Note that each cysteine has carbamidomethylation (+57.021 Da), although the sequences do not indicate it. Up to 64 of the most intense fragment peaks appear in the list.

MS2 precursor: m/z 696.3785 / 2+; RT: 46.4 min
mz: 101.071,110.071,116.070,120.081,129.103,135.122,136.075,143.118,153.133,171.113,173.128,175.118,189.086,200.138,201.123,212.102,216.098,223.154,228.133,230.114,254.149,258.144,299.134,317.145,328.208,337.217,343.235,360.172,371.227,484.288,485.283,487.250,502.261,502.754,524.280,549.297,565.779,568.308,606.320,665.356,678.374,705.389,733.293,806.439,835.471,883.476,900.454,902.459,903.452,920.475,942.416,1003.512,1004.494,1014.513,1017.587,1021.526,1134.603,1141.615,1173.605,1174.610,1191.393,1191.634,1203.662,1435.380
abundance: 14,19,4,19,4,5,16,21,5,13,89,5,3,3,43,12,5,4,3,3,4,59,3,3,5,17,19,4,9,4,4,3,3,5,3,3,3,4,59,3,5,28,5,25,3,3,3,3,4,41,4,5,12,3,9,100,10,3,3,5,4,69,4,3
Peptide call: TVGITNTVGSSISR [very high]
Monoisotopic mass: 1390.7416 Da | Share of listed intensity explained: 75% | Observed mass: 1390.742 Da | Order taken from the database: T1-V2, S10-S13
Matched peaks: 143.118 = internal GI-CO, 171.113 = internal GI, 173.128 = a_2, 175.118 = y_1, 201.123 = b_2, 216.098 = internal TN, 258.144 = b_3, 299.134 = internal TNT-H2O, 317.145 = internal TNT, 343.235 = a_4, 371.227 = b_4, 502.261 = y_10-H2O^2, 502.754 = y_10-NH3^2, 549.297 = y_5, 568.308 = b_6-H2O, 606.320 = y_6, 705.389 = y_7, 806.439 = y_8, 902.459 = y_9-H2O, 903.452 = y_9-NH3, 920.475 = y_9, 1003.512 = y_10-H2O, 1004.494 = y_10-NH3, 1021.526 = y_10, 1134.603 = y_11, 1173.605 = y_12-H2O, 1174.610 = y_12-NH3, 1191.634 = y_12

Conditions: Sample source (organism): Homo sapiens. Conditions of this sample: strain: HCA2-hTert; material: primary fibroblasts; genotype: ATG7 knockout; treatment: heavy SILAC labeling (13C6 Arg, 13C6 Lys); time: 6 days of labeling; medium: SILAC MEM with 15% dialyzed FBS; setting: confluent quiescent culture. Fragment ions were generated by HCD.